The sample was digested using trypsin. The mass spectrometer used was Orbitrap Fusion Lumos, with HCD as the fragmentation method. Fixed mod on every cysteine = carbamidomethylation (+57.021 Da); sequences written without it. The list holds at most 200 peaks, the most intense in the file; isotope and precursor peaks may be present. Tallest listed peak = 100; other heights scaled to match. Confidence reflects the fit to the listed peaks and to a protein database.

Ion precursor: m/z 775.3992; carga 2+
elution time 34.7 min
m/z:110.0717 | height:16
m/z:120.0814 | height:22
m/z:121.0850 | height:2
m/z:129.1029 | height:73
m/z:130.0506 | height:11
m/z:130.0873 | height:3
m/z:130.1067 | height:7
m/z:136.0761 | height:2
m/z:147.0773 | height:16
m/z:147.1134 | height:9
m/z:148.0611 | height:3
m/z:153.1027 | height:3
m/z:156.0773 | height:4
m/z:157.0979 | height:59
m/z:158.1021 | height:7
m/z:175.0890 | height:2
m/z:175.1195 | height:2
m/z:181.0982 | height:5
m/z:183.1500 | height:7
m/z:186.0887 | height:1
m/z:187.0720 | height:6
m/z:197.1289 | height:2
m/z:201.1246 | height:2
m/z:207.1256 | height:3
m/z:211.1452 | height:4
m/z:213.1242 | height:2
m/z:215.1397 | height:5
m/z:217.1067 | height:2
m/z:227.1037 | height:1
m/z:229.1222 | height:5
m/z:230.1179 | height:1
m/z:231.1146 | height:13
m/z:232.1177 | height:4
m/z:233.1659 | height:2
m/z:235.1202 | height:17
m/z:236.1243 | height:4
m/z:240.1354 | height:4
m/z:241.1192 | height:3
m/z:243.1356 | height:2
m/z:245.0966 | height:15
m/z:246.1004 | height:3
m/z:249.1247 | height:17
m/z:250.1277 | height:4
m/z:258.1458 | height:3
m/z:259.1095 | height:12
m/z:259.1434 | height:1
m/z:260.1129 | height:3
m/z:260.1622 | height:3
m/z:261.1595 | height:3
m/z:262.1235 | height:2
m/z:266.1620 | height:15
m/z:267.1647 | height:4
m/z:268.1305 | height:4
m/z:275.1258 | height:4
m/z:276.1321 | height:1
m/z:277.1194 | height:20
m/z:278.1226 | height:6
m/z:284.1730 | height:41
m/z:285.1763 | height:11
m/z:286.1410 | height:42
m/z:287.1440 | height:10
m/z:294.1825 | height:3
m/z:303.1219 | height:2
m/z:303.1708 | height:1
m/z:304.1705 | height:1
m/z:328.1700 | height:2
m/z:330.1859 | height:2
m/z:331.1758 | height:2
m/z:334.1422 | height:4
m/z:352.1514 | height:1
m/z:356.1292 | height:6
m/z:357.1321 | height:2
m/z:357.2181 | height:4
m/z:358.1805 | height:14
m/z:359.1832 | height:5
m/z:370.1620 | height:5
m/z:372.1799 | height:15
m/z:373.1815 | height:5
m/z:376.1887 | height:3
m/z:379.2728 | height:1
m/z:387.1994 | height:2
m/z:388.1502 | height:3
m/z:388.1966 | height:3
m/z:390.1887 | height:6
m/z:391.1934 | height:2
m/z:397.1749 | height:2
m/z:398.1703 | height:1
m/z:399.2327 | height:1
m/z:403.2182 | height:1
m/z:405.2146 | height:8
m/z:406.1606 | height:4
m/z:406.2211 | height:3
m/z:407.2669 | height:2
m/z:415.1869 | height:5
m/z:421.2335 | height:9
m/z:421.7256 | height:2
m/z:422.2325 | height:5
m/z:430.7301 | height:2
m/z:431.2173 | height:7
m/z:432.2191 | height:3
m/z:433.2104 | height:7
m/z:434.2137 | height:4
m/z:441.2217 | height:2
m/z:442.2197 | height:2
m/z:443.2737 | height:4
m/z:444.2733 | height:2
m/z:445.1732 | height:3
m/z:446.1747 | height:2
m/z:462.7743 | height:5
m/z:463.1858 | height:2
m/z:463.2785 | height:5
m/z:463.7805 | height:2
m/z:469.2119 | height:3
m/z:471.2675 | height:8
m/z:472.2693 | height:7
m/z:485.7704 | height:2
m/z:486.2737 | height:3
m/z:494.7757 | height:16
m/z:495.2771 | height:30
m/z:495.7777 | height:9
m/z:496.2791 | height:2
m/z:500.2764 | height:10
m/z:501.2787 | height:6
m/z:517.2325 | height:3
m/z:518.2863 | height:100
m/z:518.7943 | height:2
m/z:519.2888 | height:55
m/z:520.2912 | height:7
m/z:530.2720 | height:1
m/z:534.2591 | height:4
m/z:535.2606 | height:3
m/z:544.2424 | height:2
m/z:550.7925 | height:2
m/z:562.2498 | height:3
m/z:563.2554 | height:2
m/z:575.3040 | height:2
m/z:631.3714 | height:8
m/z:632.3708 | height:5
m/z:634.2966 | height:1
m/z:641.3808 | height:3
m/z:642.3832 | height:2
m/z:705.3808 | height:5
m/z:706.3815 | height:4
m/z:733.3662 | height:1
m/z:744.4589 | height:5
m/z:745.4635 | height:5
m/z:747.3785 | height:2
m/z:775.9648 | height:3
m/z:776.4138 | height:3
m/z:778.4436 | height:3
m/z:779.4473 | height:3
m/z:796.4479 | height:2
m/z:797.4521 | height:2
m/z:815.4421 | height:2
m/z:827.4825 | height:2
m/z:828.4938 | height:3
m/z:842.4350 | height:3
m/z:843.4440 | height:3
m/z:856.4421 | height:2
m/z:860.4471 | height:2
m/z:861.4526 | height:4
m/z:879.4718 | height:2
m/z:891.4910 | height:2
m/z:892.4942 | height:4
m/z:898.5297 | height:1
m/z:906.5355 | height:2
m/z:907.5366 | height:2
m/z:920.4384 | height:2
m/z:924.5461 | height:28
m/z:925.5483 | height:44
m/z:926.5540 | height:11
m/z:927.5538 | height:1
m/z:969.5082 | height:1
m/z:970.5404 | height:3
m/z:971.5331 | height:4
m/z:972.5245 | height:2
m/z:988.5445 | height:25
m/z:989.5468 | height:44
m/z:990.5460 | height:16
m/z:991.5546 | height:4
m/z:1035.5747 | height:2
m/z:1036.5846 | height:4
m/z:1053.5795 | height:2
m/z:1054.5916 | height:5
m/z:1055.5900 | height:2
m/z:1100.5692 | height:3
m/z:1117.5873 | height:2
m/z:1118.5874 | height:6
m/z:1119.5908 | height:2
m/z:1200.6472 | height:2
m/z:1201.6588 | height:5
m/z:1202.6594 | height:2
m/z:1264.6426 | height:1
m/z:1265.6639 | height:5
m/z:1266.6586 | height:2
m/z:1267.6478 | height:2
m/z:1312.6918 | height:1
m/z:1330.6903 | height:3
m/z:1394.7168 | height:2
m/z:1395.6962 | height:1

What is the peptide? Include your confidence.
{"GVEFEPM[Oxidation]LIPHHK": "99%"}

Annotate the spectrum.
H immonium (110.0717), F immonium (120.0814), F immonium isotope (121.0850), a(2) (129.1029), y(1)-NH3 (130.0873), a(2) isotope (130.1067), y(1) (147.1134), b(2) (157.0979), b(2) isotope (158.1021), internal IP-CO (183.1500), internal PH-CO (207.1256), internal IP (211.1452), internal EP (227.1037), internal PH (235.1202), internal PH isotope (236.1243), internal PM[Oxidation] (245.0966), internal PM[Oxidation] isotope (246.1004), internal EF-CO (249.1247), internal EF-CO isotope (250.1277), a(3) (258.1458), internal EF-H2O (259.1095), internal EF-H2O isotope (260.1129), y(2)-H2O (266.1620), y(2)-H2O isotope (267.1647), b(3)-H2O (268.1305), internal HH (275.1258), internal HH isotope (276.1321), internal EF (277.1194), internal EF isotope (278.1226), y(2) (284.1730), y(2) isotope (285.1763), b(3) (286.1410), b(3) isotope (287.1440), internal PM[Oxidation]L (358.1805), internal PM[Oxidation]L isotope (359.1832), internal PHH (372.1799), internal PHH isotope (373.1815), internal VEF (376.1887), internal EFE-H2O (388.1502), a(4) (405.2146), internal EFE (406.1606), a(4) isotope (406.2211), y(3) (421.2335), y(3) isotope (422.2325), b(4) (433.2104), b(4) isotope (434.2137), y(8)-CH4SO++ (462.7743), y(8)-CH4SO++ isotope (463.2785), y(8)-CH4SO++ 2nd isotope (463.7805), internal PM[Oxidation]LI (471.2675), y(8)++ (494.7757), y(4)-H2O (500.2764), y(4)-H2O isotope (501.2787), y(4) (518.2863), y(4) isotope (519.2888), y(4) 2nd isotope (520.2912), a(5) (534.2591), a(5) isotope (535.2606), b(5)-H2O (544.2424), b(5) (562.2498), b(5) isotope (563.2554), y(5) (631.3714), y(5) isotope (632.3708), internal PM[Oxidation]LIPH (705.3808), internal PM[Oxidation]LIPH isotope (706.3815), y(6) (744.4589), y(7) (891.4910), y(8)-CH4SO (924.5461), y(8) (988.5445), y(9)-NH3 (1100.5692), y(9) (1117.5873)

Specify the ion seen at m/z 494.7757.
At m/z 494.7757 the ion is y(8)++, which denotes the last 8 residues (PMLIPHHK), charge 2+.

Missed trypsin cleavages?
None present.